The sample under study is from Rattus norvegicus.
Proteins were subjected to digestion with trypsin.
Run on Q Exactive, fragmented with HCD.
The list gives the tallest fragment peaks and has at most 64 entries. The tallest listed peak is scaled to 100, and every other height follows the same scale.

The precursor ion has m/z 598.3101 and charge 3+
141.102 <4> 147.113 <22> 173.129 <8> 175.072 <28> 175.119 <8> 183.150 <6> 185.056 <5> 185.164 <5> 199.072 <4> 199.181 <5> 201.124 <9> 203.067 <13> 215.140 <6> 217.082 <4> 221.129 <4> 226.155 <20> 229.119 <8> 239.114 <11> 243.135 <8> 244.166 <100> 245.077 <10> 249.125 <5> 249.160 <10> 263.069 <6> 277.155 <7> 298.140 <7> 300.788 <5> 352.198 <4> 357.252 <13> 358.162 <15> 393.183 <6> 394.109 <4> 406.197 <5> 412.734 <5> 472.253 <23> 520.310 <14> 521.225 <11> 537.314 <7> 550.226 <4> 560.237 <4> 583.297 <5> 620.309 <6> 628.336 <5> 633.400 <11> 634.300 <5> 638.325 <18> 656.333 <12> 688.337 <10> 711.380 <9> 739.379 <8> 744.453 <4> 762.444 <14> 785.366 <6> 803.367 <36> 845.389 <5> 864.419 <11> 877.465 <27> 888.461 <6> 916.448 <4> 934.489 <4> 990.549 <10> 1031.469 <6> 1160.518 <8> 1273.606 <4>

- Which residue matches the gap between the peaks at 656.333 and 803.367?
  The difference is 147.034, which corresponds to methionine (M) with oxidation, residue mass 147.035.

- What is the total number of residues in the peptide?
  The peptide is 15 residues long.

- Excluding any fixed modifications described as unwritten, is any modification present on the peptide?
  Yes. Modification entry: oxidation on M7.

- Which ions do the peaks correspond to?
  147.113 (y1 +K); 244.166 (y2 +P); 357.252 (y3 +L); 520.310 (y4 +Y); 633.400 (y5 +L); 762.444 (y6 +E); 877.465 (y7 +D); 990.549 (y8 +I); 739.379 (y12(2+)); 203.067 (b2 +DS); 472.253 (b4 +LR); 656.333 (b6 +PS); 803.367 (b7 +M(+15.99)); 916.448 (b8 +I); 1031.469 (b9 +D); 1160.518 (b10 +E); 1273.606 (b11 +L); 226.155 (y2-H2O); 185.056 (b2-H2O); 298.140 (b3-H2O); 638.325 (b6-H2O); 785.366 (b7-H2O); 393.183 (b7-H2O(2+)); 175.072 (a2); 628.336 (a6); 888.461 (a8); 173.129 (internal SL-CO); 201.124 (internal SL); 215.140 (internal EL-CO); 217.082 (internal DE-CO); 229.119 (internal ID); 243.135 (internal EL); 245.077 (internal DE); 249.160 (internal LY-CO); 277.155 (internal LY); 358.162 (internal IDE); 406.197 (internal ELY); 521.225 (internal DELY); 560.237 (internal PSM(+15.99)ID)

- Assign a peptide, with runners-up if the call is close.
  DSLRPSM(+15.99)IDELYLPK
Probability correct: 0.99